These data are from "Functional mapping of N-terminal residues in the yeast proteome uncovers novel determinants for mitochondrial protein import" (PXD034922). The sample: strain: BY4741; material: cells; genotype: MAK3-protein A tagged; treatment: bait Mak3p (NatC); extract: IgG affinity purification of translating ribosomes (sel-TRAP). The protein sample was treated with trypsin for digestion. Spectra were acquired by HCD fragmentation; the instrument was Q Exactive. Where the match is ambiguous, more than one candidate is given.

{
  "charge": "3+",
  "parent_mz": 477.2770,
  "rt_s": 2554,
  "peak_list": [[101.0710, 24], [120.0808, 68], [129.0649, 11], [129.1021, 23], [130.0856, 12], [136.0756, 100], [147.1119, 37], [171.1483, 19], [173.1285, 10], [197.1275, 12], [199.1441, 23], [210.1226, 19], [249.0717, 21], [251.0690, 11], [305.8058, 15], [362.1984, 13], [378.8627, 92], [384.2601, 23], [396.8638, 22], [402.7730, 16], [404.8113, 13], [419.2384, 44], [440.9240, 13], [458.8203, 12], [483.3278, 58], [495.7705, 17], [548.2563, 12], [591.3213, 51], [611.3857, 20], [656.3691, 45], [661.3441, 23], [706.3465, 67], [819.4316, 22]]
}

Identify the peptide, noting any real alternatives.
KAAIVQIDATPFR (0.99)

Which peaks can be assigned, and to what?
101.0710 (Imm-Q) | 120.0808 (Imm-F) | 210.1226 (y3^2+) | 384.2601 (b4) | 419.2384 (y3) | 483.3278 (b5) | 591.3213 (y5) | 611.3857 (b6) | 706.3465 (y6) | 819.4316 (y7)

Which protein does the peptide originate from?
Small ribosomal subunit protein eS8A (RPS8A, P0CX39), residues 98 to 110.

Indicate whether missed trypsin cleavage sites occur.
Missed sites: 1, after K1.